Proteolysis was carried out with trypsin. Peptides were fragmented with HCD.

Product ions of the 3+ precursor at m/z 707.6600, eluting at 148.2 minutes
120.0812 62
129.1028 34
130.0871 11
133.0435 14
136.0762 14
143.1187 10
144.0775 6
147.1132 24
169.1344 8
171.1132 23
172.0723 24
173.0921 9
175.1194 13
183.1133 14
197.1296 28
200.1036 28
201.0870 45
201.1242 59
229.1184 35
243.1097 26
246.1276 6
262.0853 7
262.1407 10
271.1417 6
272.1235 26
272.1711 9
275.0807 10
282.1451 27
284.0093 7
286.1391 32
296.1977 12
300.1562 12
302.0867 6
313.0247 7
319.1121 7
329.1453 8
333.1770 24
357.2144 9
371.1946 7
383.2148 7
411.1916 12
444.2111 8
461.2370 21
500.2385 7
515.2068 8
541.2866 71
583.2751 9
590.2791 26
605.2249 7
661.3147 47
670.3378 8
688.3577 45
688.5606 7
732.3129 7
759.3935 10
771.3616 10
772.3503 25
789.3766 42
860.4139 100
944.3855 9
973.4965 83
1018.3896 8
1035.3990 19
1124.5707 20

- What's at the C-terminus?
  Lysine (K).

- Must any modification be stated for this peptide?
  Yes (carbamidomethylation on C7 and carbamidomethylation on C9).

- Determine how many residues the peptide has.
  19 residues.

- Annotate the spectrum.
  y1 +K	147.11
y2 +D	262.14
y3 +A	333.18
y4 +Q	461.24
y5 +E	590.28
y6 +A	661.31
y7 +Q	789.38
y8 +A	860.41
y9 +L	973.50
b2 +EV	229.12
b3 +A	300.16
b5 +EA	500.24
b9	1035.40
y1-H2O	129.10
y1-NH3	130.09
y4-NH3	444.21
y7-H2O	771.36
y7-NH3	772.35
b3-H2O	282.15
b4-H2O	411.19
b6-H2O	583.28
a2	201.12
int(VA-CO)	143.12
int(VA)	171.11
int(AT)	173.09
int(AQ)	200.10
int(AE)	201.09
int(TC[Carbamidomethyl])	262.09
int(AQA)	271.14
int(AEA)	272.12
int(C[Carbamidomethyl]N)	275.08
int(QAE)	329.15
int(VAEA)	371.19
imm(C(cam))	133.04

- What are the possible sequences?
  EVAEATC[Carbamidomethyl]NC[Carbamidomethyl]LLAQAEQADK
Confidence: 0.99

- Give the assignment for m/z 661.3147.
  Ion: y6. m/z: 661.3147. Corresponds to the last 6 residues (AEQADK), charge 1+.

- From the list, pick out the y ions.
  y1, y2, y3, y4, y5, y6, y7, y8 and y9.

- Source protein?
  Protein lin-54 homolog (LIN54, Q6MZP7), residues 692 to 710.